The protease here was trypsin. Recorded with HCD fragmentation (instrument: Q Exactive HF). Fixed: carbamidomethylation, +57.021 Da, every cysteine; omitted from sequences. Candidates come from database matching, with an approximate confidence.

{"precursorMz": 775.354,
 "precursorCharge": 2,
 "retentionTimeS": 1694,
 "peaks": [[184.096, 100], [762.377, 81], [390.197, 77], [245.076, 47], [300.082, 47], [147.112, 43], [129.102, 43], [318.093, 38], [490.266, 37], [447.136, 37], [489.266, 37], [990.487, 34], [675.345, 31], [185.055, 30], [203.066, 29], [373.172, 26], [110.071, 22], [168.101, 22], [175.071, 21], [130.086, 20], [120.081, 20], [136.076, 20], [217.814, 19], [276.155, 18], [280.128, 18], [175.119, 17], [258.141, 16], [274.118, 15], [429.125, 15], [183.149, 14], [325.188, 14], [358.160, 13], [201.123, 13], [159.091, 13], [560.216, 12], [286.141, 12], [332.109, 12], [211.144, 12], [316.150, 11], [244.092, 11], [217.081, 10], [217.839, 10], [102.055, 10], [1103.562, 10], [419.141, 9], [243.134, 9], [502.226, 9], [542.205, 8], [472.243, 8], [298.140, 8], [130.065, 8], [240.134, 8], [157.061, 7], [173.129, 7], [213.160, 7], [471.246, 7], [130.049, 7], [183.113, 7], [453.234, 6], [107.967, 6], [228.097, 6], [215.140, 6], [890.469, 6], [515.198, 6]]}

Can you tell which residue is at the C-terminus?
K, that is, lysine.

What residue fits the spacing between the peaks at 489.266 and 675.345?
Here the gap is 186.079, a match for tryptophan (W) with its residue mass of 186.079.

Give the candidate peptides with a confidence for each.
{"DSDELK[Succinyl]SWVNEK": "99%"}

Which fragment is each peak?
147.112 (y1+), 276.155 (y2+), 390.197 (y3+), 489.266 (y4+), 675.345 (y5+), 762.377 (y6+), 990.487 (y7+), 1103.562 (y8+), 203.066 (b2+), 318.093 (b3+), 447.136 (b4+), 560.216 (b5+), 129.102 (y1-H2O+), 130.086 (y1-NH3+), 258.141 (y2-H2O+), 373.172 (y3-NH3+), 472.243 (y4-NH3+), 185.055 (b2-H2O+), 300.082 (b3-H2O+), 429.125 (b4-H2O+), 542.205 (b5-H2O+), 175.071 (a2+), 419.141 (a4+), 215.140 (int(EL-CO)), 217.081 (int(DE-CO)), 243.134 (int(EL)), 244.092 (int(NE)), 245.076 (int(DE)), 274.118 (int(SW)), 298.140 (int(K[Succinyl]S-H2O)), 316.150 (int(K[Succinyl]S)), 332.109 (int(SDE)), 358.160 (int(DEL)), 453.234 (int(ELK[Succinyl]-H2O)), 471.246 (int(ELK[Succinyl])), 502.226 (int(K[Succinyl]SW)), 102.055 (imm. E), 159.091 (imm. W)